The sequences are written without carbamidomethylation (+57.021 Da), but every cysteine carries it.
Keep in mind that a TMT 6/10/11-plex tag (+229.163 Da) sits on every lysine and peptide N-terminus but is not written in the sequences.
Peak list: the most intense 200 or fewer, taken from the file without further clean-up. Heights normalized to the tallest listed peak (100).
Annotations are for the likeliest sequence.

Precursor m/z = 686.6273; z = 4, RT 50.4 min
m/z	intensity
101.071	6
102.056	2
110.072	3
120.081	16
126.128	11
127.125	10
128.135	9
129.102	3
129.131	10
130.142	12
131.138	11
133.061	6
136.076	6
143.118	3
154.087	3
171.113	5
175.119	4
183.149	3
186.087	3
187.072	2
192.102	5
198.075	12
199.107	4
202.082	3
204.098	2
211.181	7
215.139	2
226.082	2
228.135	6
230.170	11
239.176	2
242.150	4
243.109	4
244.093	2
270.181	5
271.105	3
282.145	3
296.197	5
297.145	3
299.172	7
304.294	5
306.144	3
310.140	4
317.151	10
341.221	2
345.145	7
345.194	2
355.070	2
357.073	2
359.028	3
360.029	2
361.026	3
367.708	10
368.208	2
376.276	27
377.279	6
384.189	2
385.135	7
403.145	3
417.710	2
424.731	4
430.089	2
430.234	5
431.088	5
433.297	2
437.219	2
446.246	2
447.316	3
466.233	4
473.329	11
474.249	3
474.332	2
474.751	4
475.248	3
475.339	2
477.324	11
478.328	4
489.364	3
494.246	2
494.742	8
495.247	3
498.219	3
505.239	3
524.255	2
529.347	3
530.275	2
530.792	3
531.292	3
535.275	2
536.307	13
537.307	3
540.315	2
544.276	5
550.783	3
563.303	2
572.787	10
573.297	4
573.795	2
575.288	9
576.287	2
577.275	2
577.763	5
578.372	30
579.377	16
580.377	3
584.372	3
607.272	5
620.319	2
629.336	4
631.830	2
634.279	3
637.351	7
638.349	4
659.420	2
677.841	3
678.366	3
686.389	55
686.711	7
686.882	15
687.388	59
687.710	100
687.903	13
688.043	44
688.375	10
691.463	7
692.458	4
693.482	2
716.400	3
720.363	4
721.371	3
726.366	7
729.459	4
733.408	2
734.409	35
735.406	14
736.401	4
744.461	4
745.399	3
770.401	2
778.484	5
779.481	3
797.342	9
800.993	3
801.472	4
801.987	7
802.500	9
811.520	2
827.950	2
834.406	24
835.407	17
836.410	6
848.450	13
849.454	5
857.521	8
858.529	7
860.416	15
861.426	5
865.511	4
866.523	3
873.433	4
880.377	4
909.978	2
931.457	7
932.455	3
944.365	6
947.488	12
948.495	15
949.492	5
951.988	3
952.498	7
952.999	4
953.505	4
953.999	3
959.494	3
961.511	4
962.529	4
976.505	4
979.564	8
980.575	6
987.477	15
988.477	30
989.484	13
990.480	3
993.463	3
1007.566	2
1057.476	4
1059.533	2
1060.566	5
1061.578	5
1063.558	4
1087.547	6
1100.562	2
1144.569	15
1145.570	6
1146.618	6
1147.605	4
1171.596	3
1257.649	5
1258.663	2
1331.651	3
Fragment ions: Imm-Q (101.07); Imm-E (102.06); reporter ion (126.13); reporter ion (127.13); reporter ion (128.14); reporter ion (129.13); reporter ion (130.14); reporter ion (131.14); int. AGV (228.14); whole tag (230.17); int. GDA (244.09); int. VGL (270.18); int. LQG (299.17); int. VLQ (341.22); y4^2+ (367.71); y4^2+ 13C (368.21); y1 (376.28); y1 13C (377.28); y5^2+ (424.73); b2 (446.25); y2 (536.31); y2 13C (537.31); b3 (575.29); b3 13C (576.29); y3 (637.35); y3 13C (638.35); y4-H2O (716.40); y4 (734.41); b5 (745.40); y5 (848.45); y5 13C (849.45); b6 (860.42); b6 13C (861.43); b7 (931.46); b7 13C (932.46); y6-NH3 (959.49); y6 (976.51); b8 (988.48); b8 13C (989.48); b8 13C2 (990.48); b9 (1087.55); b10 (1144.57); b10 13C (1145.57); y8 (1146.62); b11 (1257.65); b11 13C (1258.66)
Peptide matches:
* TN[+0.9840]ELGDAGVGLVLQGLQNPTCK - high
Error: +6.3 ppm
Matched intensity: 27%
Backbone bonds with an ion: 16 of 21
Protein's organism: Rattus norvegicus
Observed mass: 2742.480 Da
Stretches of unproven order: T1-N2, L4-G5, V12-Q14, G15-L16

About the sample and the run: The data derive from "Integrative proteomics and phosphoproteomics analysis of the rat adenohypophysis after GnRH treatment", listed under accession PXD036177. Derived from Rattus norvegicus. The sample: material: adenohypophysis; multiplexed conditions: negative control and GnRH (gonadorelin) treated. The sample was digested using trypsin. Spectra were acquired by HCD fragmentation; the instrument was Q Exactive HF.